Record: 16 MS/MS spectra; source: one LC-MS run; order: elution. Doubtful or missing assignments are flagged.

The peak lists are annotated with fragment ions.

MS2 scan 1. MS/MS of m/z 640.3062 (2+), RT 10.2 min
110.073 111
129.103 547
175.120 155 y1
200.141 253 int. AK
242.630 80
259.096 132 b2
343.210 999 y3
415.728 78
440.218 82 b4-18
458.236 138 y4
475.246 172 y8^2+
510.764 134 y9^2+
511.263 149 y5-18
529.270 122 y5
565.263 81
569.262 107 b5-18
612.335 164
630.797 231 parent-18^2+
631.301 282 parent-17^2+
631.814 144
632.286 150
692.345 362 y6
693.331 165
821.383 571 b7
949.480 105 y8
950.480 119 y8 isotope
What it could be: {"EEAKEYADPAR selected as M+1": "very strong, 99%"}
Formula: C54H83N15O21; Monoisotopic mass: 1277.5888 Da; Matched intensity: 73%; Protein match: Chaperone protein HtpG (htpG, A0A4P6HHB8)

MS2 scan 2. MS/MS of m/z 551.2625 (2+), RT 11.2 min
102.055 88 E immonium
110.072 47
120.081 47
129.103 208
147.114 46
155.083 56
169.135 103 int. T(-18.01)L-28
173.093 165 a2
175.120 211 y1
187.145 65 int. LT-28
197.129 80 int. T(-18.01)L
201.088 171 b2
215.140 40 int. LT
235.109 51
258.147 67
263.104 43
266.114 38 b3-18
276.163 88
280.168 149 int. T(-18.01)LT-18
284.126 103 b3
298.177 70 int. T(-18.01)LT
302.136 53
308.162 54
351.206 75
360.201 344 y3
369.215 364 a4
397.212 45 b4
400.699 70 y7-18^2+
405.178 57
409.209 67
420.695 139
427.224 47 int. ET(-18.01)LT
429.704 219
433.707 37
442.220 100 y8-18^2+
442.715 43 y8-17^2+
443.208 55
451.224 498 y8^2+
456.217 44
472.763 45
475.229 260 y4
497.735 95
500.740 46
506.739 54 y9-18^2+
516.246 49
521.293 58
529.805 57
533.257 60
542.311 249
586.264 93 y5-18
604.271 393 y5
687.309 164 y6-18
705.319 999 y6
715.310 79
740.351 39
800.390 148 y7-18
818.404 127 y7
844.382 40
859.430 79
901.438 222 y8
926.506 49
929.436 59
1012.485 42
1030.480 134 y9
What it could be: {"AET(-18.01)LTEDGQR": "weak, 45%", "AETLT(-18.01)EDGQR": "weak, 40%"}

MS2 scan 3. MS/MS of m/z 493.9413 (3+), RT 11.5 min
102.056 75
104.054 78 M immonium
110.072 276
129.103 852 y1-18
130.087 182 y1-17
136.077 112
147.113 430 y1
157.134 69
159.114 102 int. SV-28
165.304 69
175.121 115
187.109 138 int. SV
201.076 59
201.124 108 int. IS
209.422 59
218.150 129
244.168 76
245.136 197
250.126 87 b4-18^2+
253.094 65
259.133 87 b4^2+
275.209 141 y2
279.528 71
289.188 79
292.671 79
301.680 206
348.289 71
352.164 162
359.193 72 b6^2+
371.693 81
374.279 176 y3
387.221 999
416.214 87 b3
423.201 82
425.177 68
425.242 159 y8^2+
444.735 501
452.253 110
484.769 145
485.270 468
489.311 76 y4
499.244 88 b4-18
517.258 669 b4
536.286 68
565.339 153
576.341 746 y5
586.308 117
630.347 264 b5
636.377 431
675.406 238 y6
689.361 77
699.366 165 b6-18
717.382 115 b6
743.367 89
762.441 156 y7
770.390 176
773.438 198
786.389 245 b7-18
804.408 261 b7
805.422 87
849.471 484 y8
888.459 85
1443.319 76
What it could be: {"MRQTISSVSDVKK selected as M+1": "very strong, 99%"}
Formula: C61H111N19O21S; Monoisotopic mass: 1477.7923 Da; Matched intensity: 51%; Protein match: Uncharacterized protein (C3Y92_13295, A0A4P6HS32)

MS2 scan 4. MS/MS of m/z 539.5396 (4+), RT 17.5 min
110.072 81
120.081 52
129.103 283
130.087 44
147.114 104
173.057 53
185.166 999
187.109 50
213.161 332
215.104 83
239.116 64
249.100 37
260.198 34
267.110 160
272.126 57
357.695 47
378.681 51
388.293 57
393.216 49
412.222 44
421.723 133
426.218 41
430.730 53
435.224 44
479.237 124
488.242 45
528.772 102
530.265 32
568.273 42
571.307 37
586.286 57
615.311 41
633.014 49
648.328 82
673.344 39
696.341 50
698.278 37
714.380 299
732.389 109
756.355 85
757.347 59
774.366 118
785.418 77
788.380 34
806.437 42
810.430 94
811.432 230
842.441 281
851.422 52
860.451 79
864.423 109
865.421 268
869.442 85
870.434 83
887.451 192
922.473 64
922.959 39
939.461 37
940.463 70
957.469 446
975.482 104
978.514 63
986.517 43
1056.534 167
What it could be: none found

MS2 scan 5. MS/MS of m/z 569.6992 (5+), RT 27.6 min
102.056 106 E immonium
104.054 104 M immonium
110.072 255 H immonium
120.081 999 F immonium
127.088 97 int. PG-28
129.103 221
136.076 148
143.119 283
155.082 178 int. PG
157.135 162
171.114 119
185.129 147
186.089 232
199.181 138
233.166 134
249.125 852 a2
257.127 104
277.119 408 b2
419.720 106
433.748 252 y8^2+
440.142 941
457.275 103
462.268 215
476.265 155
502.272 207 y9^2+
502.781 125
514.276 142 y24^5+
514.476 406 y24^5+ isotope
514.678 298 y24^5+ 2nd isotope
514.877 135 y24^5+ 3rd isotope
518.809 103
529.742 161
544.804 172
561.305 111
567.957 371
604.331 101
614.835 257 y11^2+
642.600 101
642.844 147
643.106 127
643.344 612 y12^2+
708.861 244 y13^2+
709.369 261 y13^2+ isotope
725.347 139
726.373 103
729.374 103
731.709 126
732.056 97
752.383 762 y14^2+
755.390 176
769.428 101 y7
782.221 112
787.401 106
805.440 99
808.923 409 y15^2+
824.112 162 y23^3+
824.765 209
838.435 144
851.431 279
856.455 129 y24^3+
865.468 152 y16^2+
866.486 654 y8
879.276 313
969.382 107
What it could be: {"FEPGPTEDKLILSMGPQHPSTHGVLR selected as M+1": "strong, 90%"}
Formula: C126H199N35O38S; Monoisotopic mass: 2842.4436 Da; Matched intensity: 54%; Protein match: NADH-quinone oxidoreductase subunit D (nuoD, A0A4P6HLG8)

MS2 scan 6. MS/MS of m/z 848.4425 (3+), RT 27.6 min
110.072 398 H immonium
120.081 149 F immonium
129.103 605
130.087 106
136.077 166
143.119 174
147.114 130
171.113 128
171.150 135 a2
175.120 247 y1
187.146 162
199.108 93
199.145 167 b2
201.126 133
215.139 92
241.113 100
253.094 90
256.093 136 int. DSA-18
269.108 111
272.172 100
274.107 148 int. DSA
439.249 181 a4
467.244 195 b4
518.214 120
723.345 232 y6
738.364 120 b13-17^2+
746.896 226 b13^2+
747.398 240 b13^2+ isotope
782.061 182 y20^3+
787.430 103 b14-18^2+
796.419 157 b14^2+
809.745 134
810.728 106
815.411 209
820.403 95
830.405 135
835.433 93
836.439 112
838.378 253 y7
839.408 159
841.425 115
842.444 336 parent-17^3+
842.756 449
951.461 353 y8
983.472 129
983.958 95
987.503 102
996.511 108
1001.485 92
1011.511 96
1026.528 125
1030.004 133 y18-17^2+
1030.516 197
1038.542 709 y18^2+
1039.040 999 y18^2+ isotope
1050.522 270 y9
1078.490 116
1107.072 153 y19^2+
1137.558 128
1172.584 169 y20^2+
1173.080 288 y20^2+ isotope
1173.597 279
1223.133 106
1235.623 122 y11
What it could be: {"VVMHPIRPDFDGKVLDSAQFDR selected as M+1": "strong, 90%"}
Formula: C113H176N32O33S; Monoisotopic mass: 2541.2798 Da; Matched intensity: 55%; Protein match: Chemotaxis protein (C3Y92_18245, A0A4P6HP75)

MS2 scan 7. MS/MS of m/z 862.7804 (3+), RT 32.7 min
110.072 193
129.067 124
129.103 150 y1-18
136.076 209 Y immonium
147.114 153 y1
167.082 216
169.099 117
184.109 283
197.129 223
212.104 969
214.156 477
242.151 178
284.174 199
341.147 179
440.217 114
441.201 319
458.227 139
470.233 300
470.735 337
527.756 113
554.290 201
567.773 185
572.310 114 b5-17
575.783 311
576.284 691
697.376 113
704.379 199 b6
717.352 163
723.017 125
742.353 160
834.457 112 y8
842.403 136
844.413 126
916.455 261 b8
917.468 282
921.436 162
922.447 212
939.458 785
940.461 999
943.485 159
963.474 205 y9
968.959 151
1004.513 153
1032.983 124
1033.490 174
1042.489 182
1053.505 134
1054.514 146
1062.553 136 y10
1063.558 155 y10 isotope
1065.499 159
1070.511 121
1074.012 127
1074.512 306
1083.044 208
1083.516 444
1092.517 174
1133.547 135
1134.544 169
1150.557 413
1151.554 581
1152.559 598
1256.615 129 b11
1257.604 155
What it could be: {"RGYLVDPDPQDPAVVEAFQNGAVK selected as M+1": "moderate, 65%"}

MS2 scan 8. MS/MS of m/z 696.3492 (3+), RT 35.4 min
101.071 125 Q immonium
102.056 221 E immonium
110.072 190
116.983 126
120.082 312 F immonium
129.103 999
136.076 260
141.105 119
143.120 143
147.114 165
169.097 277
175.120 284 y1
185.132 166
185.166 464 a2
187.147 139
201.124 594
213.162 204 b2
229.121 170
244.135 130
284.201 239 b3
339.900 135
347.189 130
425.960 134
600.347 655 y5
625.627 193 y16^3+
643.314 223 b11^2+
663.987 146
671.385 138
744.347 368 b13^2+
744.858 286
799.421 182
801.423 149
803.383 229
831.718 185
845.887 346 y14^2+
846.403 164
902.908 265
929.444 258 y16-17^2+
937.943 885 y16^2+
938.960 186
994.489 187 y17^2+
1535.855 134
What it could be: {"VLALFSKDMLESDPQISR with a calcium ion in place of two protons (+37.947 Da); the site is not settled": "weak, 40%"}

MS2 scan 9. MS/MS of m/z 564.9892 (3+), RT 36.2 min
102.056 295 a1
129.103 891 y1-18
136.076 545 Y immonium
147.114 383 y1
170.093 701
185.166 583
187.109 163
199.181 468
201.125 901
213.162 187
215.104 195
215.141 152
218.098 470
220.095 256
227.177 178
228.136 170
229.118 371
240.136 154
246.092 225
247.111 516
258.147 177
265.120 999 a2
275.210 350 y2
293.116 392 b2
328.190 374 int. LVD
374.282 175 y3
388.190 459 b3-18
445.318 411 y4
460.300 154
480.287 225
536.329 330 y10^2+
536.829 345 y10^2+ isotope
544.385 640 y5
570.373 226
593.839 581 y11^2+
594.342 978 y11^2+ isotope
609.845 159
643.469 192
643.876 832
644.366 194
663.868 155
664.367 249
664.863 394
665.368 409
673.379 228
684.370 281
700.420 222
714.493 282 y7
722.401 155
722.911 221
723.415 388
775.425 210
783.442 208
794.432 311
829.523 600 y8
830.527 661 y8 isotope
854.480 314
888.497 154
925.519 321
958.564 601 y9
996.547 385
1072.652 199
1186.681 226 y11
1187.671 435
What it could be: {"EYLVDLEDAVVAVKK selected as M+2": "very strong, 99%"}
Formula: C77H127N17O25; Monoisotopic mass: 1689.9189 Da; Matched intensity: 45%; Protein match: DUF1269 domain-containing protein (C3Y92_15090, A0A4P6HMQ2)

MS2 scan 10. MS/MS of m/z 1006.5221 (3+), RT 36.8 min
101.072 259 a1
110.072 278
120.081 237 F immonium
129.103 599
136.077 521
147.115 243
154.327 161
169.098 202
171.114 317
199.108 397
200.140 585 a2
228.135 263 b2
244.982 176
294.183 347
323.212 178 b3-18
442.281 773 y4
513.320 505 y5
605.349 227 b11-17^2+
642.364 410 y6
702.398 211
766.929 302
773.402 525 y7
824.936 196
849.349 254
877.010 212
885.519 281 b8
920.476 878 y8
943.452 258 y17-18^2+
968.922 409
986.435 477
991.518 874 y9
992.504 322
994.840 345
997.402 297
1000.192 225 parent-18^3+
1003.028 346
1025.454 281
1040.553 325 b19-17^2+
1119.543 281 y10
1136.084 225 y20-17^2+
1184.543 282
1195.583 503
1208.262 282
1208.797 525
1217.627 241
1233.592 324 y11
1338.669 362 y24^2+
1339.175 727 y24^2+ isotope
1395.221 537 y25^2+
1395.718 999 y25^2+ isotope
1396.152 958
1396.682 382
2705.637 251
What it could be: {"QVLSSITRPMILSNDQNQAFMEAPLGR selected as M+1": "weak, 60%", "QVLSSITRPMILSN(+0.98)DQNQAFMEAPLGR": "very weak, 20%"}

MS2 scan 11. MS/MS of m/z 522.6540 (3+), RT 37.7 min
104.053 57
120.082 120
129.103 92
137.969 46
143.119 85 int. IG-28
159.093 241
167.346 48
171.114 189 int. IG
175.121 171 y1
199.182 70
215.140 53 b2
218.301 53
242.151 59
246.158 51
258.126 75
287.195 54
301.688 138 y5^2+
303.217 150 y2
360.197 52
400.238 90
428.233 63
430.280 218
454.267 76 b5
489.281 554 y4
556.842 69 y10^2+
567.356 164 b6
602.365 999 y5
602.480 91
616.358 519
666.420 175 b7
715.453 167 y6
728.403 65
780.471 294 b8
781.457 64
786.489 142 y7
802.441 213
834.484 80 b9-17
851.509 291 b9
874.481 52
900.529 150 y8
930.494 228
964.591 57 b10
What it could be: {"TLT(-18.01)GVLVNAIIGEKR": "moderate, 80%"}

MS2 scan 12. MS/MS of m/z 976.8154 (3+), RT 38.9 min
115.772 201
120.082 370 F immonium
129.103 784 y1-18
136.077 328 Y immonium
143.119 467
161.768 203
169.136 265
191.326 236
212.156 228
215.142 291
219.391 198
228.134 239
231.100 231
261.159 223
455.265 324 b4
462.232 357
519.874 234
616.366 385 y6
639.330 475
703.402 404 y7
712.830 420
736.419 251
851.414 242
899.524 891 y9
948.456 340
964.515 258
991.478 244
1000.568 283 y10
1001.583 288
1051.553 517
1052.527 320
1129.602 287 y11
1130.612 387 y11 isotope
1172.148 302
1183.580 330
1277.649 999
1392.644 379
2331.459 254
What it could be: {"VINQYM(+15.99)STMNGPADFLETPVSPITGTK selected as M+1": "very weak, 20%", "VINQYMSTM(+15.99)NGPADFLETPVSPITGTK selected as M+1": "very weak, 20%", "VINQYM(+15.99)STMN(+0.98)GPADFLETPVSPITGTK": "very weak, 20%"}

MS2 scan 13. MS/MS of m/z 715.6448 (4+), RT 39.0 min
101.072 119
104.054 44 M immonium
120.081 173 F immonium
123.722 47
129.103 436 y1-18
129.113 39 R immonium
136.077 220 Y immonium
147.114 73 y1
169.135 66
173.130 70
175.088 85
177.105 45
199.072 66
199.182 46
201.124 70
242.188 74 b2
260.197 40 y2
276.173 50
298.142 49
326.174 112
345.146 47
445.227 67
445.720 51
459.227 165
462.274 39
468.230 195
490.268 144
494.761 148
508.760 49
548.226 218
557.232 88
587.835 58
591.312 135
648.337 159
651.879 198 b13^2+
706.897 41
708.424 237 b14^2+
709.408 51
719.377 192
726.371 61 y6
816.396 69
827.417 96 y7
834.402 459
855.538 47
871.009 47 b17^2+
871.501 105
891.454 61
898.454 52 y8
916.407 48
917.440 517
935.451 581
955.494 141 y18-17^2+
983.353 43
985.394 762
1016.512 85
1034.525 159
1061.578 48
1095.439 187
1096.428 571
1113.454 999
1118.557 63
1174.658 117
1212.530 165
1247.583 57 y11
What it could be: {"LKPGGRPEPVTGLLPVEYGATGFMMIK selected as M+1": "strong, 90%"}
Formula: C131H212N32O35S2; Monoisotopic mass: 2857.5234 Da; Matched intensity: 20%; Protein match: Uncharacterized protein (C3Y92_03350, A0A4P6HYC7)

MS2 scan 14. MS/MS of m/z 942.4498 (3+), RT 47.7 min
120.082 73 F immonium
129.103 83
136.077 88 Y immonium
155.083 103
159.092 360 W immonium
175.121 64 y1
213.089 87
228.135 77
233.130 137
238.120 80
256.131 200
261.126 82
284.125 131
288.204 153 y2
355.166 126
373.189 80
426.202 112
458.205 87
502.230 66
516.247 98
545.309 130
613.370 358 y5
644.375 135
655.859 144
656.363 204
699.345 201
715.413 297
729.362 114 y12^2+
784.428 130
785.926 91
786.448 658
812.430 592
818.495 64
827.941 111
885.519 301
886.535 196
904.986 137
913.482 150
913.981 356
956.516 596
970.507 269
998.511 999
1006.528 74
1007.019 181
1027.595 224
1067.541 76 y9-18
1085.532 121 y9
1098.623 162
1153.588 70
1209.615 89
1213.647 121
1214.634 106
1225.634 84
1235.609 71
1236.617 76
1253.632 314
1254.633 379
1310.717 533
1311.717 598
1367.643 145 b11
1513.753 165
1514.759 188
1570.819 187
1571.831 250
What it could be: {"FIDKIGYDNWDPFQEPMDPLDLR selected as M+1": "weak, 45%", "FIDKIGYDN(+0.98)WDPFQEPMDPLDLR": "very weak, 15%"}

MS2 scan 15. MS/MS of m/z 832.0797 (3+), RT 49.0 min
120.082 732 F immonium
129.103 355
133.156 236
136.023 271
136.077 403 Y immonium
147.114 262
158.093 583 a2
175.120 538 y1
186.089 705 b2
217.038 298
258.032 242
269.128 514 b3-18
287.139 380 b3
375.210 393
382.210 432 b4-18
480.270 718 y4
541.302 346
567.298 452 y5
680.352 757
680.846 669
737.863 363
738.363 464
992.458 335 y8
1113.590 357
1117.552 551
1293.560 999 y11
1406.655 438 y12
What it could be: {"NATLFNLVDVIGEDDFYSPAHR selected as M+1": "strong, 90%"}
Formula: C112H165N29O36; Monoisotopic mass: 2492.1972 Da; Matched intensity: 57%; Protein match: Replicative DNA helicase (C3Y92_12510, A0A4V0YQZ3)

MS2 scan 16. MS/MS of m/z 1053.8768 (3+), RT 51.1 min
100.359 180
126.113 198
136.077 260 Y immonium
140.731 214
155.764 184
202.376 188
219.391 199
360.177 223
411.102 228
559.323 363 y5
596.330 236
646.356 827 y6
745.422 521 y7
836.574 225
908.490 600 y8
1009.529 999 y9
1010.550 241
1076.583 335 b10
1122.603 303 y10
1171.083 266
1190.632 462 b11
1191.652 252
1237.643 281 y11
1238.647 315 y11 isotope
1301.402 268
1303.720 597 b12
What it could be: {"LLADNAHDLINIFDENLDLTYVSPSVTR selected as M+1": "moderate, 70%", "LLADNAHDLINIFDEN(+0.98)LDLTYVSPSVTR": "very weak, 20%"}
Protein match: histidine kinase (C3Y92_11845, A0A4P6HMM2)

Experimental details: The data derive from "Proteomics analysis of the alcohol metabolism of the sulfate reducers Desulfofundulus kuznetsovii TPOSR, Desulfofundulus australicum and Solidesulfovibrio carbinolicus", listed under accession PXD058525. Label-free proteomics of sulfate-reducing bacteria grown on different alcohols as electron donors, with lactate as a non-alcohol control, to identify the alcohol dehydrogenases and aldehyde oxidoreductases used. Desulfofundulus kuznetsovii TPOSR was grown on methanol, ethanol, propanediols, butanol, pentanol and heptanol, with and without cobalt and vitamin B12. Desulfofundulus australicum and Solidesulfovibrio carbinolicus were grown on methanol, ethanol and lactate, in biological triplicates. Sample details: material: cells; genotype: wild type; treatment: electron donor: methanol; dose: 20 mM; medium: sulfate basal medium with cobalt and vitamin B12; time: mid-exponential phase. Digestion enzyme: trypsin. Setup: Orbitrap Exploris 480, HCD.